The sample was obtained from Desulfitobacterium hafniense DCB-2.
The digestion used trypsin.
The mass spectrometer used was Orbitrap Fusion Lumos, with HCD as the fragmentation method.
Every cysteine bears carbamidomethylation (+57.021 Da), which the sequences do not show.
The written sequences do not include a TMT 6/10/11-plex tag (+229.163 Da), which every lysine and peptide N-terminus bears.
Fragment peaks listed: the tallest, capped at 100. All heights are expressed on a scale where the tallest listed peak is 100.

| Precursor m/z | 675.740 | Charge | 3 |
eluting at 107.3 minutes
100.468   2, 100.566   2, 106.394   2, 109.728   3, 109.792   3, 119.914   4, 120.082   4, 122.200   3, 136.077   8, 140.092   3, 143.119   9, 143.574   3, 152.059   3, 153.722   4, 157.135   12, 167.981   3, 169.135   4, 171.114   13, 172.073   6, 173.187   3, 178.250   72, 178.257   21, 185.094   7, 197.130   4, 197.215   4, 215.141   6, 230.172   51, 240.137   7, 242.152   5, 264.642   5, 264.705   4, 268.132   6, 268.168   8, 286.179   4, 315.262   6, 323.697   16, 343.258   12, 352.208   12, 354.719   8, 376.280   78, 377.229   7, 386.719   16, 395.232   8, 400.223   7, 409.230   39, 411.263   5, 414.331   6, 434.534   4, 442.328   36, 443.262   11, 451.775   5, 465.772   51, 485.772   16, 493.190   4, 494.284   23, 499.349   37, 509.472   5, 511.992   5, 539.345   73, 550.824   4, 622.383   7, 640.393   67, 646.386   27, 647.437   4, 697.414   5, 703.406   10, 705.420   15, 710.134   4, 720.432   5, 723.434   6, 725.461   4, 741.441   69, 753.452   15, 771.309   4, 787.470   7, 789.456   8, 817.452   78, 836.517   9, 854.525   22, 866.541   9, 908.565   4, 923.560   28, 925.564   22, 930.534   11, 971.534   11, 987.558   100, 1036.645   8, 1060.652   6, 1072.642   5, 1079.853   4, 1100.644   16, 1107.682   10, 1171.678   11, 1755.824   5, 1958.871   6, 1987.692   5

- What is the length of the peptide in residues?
  Peptide length = 15 residues.

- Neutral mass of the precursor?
  Taking the proton mass 1.00728 off the m/z and then multiplying by 3 gives 2024.198 Da.

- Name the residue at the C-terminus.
  K, lysine.

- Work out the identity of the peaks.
  376.280 y1 +K, 539.345 y2 +Y, 640.393 y3 +T, 741.441 y4 +T, 854.525 y5 +L, 925.564 y6 +A, 343.258 b1 +L, 442.328 b2 +V, 499.349 b3 +G, 646.386 b4 +M[Oxidation], 703.406 b5 +G, 817.452 b6 +N, 930.534 b7 +L, 987.558 b8 +G, 1100.644 b9 +L, 1171.678 b10 +A, 622.383 y3-H2O, 723.434 y4-H2O, 836.517 y5-H2O, 753.452 b6-CH4SO, 866.541 b7-CH4SO, 923.560 b8-CH4SO, 1036.645 b9-CH4SO, 1107.682 b10-CH4SO, 315.262 a1, 414.331 a2, 789.456 a6, 1072.642 a9, 143.119 internal LG-CO, 171.114 internal LG, 172.073 internal GN, 197.130 internal LT-H2O, 215.141 internal LT, 242.152 internal GLA, 268.168 internal ALT-H2O, 286.179 internal ALT, 136.077 Y immonium, 230.172 cleaved tag

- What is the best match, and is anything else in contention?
  LVGM[Oxidation]GNLGLALTTYK (99%)

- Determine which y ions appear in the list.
  y1, y2, y3, y4, y5 and y6.

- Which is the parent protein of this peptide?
  Redox-sensing transcriptional repressor Rex (rex, B8FVF9), residues 88 to 102.

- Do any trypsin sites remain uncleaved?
  None present.

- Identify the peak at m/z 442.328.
  m/z 442.328 is labelled b2, which refers to the first 2 residues (LV), charge 1+.